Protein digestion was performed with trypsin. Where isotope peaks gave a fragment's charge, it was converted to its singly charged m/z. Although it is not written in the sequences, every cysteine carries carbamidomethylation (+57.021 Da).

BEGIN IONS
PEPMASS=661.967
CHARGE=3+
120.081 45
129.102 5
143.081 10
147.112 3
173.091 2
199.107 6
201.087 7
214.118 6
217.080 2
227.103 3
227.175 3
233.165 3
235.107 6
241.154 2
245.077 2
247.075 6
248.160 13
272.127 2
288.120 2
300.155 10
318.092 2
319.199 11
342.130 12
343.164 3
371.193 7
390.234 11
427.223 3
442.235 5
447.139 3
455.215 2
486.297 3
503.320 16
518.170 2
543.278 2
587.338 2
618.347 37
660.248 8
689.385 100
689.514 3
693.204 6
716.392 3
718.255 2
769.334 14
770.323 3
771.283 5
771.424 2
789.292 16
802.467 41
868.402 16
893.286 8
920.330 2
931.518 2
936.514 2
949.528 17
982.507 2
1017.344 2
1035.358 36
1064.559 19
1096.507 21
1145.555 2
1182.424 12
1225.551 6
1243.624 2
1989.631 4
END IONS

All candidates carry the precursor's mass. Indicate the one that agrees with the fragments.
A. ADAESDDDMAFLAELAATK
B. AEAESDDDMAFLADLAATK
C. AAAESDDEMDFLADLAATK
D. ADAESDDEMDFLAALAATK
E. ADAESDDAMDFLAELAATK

Candidate C: AAAESDDEMDFLADLAATK. Matched b and y ions stand at 5 for A, 14 for B, 18 for C, 5 for D and 5 for E.

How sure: 99%
Peak labels: y7+ = 689.385, Imm-F = 120.081, y8+ = 802.467, y6+ = 618.347, b10+ = 1035.358, y10+ = 1064.559, y9+ = 949.528, b8+ = 789.292, y5+ = 503.320, y14-NH3++ = 769.334, y2+ = 248.160, b11+ = 1182.424, y4+ = 390.234, y3+ = 319.199, b2+ = 143.081, LAD internal = 300.155, b7+ = 660.248, ADLA internal = 371.193, AE internal = 201.087, MD internal = 247.075, b3+ = 214.118, y1-H2O+ = 129.102, b8-H2O+ = 771.283, y1+ = 147.112, ESDD internal = 447.139, b4+ = 343.164, y5-NH3+ = 486.297, AT internal = 173.091, b9+ = 920.330, ES internal = 217.080, SDD internal = 318.092, y9-H2O+ = 931.518, DE internal = 245.077, b10-H2O+ = 1017.344, AES internal = 288.120